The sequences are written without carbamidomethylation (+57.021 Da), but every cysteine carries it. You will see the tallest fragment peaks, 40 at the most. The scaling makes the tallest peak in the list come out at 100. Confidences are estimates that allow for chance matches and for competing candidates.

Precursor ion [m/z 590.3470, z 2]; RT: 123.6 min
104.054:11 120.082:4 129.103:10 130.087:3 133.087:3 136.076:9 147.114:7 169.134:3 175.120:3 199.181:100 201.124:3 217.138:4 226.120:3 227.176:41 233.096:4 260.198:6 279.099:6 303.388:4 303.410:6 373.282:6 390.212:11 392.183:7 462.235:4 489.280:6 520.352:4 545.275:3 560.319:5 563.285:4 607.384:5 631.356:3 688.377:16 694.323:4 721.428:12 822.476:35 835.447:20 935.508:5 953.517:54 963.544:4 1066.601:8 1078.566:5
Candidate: LLMTNSFLLK
Confidence in the match: near certain
Theoretical neutral mass: 1178.6733 Da | Precursor mass error: +5.2 ppm | Matched intensity: 71% | Bond coverage: 9 of 9 | From protein: Probable cytochrome P450 12c1, mitochondrial (Cyp12c1, Q9VVR9) | Residues: 413-422 | Measured neutral mass: 1178.679 Da | Residues the ladder does not order: none
Fragment ions:
104.054 11 immonium M
120.082 4 immonium F
129.103 10 y1-H2O
130.087 3 y1-NH3
133.087 3 ?
136.076 9 ?
147.114 7 y1
169.134 3 ?
175.120 3 ?
199.181 100 a2
201.124 3 ?
217.138 4 ?
226.120 3 ?
227.176 41 b2
233.096 4 internal-MT
260.198 6 y2
279.099 6 ?
303.388 4 ?
303.410 6 ?
373.282 6 y3
390.212 11 ?
392.183 7 ?
462.235 4 internal-NSFL
489.280 6 ?
520.352 4 y4
545.275 3 ?
560.319 5 ?
563.285 4 ?
607.384 5 y5
631.356 3 ?
688.377 16 ?
694.323 4 ?
721.428 12 y6
822.476 35 y7
835.447 20 ?
935.508 5 y8-H2O
953.517 54 y8
963.544 4 ?
1066.601 8 y9
1078.566 5 ?
Probably co-isolated: LLYDLADKFGAAVGASR [z=3] - y1 175.120, y4 390.212, y5 489.280, y6 560.319, y7 631.356, y8 688.377, y9 835.447, y10 963.544, y11 1078.566

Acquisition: Derived from Drosophila melanogaster. The proteins were cleaved with trypsin. Fragmentation technique: HCD.